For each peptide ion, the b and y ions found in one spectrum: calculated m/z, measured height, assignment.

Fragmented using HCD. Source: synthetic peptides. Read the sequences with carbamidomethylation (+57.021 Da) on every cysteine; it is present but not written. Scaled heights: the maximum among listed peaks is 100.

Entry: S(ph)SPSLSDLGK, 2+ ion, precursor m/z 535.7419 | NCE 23
147.113 3 y1
204.134 3 y2
255.038 2 b2
317.218 6 y3
408.727 100 y8++
432.245 2 y4
452.243 4 y9++
519.277 9 y5
632.361 4 y6
719.393 20 y7
816.446 24 y8
903.478 3 y9